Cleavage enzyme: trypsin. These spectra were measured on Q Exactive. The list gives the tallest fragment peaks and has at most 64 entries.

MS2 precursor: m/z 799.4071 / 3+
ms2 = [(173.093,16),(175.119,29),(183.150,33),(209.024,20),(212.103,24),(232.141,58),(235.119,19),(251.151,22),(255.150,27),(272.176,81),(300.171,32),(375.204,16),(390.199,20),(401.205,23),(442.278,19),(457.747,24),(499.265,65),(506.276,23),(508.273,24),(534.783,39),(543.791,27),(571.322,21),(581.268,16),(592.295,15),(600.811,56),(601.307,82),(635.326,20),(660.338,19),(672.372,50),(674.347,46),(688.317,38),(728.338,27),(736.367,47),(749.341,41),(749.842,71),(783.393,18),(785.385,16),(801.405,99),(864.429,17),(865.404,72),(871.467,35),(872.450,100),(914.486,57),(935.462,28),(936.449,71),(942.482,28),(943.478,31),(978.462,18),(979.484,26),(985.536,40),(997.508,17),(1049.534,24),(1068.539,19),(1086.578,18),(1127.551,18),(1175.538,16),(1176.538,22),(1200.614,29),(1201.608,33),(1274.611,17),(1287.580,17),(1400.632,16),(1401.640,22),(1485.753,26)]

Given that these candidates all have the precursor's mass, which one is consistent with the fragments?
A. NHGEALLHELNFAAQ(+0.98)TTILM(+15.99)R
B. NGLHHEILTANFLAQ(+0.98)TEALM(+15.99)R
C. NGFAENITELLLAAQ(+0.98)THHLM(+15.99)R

Best fit: B
Tally of matched b and y ions: 2 for A, 18 for B and 1 for C.

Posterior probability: 0.98
Peak assignments:
internal TA 173.093
y1 175.119
internal LH 251.151
internal NFL 375.204
b7(2+) 401.205
y4-CH4SO 442.278
b8(2+) 457.747
b9-H2O(2+) 499.265
y4 506.276
b9(2+) 508.273
b10-H2O(2+) 534.783
b10(2+) 543.791
y5-CH4SO 571.322
b11-NH3(2+) 592.295
b11(2+) 600.811
b11(2+) 13C 601.307
y5 635.326
y6-CH4SO 672.372
b12(2+) 674.347
b6 688.317
y6 736.367
b7-H2O 783.393
b7 801.405
y7 865.404
b16-H2O(2+) 872.450
b8 914.486
y8 936.449
y17-NH3(2+) 979.484
y9-CH4SO 985.536
y9 1049.534
b10 1086.578
b11 1200.614
b11 13C 1201.608